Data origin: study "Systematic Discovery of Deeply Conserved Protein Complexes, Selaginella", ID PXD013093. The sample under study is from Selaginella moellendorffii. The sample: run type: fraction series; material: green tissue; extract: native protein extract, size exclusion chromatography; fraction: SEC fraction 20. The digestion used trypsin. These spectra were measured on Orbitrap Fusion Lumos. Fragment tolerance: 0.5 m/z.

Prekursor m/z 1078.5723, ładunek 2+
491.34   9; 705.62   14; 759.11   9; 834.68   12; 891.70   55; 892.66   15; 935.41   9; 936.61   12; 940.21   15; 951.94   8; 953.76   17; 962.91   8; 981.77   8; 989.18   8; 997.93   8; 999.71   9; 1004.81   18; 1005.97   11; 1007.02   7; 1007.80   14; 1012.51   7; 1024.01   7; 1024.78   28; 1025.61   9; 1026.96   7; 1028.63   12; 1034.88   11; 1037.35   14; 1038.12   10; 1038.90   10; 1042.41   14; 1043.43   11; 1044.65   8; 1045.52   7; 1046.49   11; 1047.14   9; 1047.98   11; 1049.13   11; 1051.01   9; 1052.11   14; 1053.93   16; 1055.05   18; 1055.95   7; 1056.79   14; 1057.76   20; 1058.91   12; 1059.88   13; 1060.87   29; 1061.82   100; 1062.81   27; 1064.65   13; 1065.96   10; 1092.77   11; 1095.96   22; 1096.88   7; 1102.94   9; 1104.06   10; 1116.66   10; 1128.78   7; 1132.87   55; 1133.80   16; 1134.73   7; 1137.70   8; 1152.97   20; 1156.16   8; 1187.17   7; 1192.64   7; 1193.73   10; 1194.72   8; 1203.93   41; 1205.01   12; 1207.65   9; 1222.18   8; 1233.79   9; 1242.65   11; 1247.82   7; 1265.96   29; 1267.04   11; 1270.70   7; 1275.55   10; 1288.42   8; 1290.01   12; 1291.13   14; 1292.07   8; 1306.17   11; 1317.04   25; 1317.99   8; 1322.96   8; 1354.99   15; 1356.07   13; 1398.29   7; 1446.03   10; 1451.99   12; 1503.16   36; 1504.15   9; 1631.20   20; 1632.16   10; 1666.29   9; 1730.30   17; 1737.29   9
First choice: NAQIVQGELAAGLGETLASGTR
Probability correct: 0.50
Other contenders: NAQIVQGEIAAGLGETLASGTR (0.50)
Precursor neutral mass: 2155.130 Da
What each peak is (first sequence):
- 705.62: y7
- 834.68: y8
- 891.70: y9
- 892.66: y9 M+1
- 953.76: b9
- 1004.81: y10
- 1005.97: y10 M+1
- 1007.80: b10-17
- 1024.78: b10
- 1025.61: b10 M+1
- 1061.82: y11
- 1062.81: y11 M+1
- 1095.96: b11
- 1096.88: b11 M+1
- 1132.87: y12
- 1133.80: y12 M+1
- 1152.97: b12
- 1203.93: y13
- 1205.01: y13 M+1
- 1247.82: b13-18
- 1265.96: b13
- 1267.04: b13 M+1
- 1317.04: y14
- 1317.99: y14 M+1
- 1322.96: b14
- 1446.03: y15
- 1451.99: b15
- 1503.16: y16
- 1504.15: y16 M+1
- 1631.20: y17
- 1632.16: y17 M+1
- 1730.30: y18
- 1737.29: b18